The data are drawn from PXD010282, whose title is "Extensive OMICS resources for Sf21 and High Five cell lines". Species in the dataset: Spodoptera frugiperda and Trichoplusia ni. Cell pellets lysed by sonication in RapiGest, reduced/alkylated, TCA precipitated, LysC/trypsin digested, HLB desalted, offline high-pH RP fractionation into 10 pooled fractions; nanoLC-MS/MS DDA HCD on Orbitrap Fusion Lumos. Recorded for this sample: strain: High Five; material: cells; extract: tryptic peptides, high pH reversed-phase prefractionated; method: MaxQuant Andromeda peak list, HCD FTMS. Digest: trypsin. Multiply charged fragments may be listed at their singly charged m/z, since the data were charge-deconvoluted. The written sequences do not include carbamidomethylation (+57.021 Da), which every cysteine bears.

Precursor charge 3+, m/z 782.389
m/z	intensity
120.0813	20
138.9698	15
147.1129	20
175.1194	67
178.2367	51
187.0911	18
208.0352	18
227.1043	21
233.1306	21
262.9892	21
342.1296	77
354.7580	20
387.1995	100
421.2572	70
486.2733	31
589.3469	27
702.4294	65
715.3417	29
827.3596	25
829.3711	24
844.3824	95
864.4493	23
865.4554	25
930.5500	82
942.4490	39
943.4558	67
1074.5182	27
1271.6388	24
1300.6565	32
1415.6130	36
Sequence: HLGIPALLDPEDMVENDVPDR
Match probability: 99%
Modified residues: none | Formula: C101H161N27O35S | Theoretical neutral mass: 2344.1369 Da | Intensity explained: 66% | Bond coverage: 10 of 20 | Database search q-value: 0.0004 | Measured neutral mass: 2344.145 Da
Assignments: 175.1194 = y1; 227.1043 = internal-PE; 342.1296 = internal-DPE; 387.1995 = y3; 421.2572 = b4; 486.2733 = y4; 589.3469 = b6; 702.4294 = b7; 715.3417 = y6; 827.3596 = y7-NH3; 844.3824 = y7; 930.5500 = b9; 943.4558 = y8; 1415.6130 = y12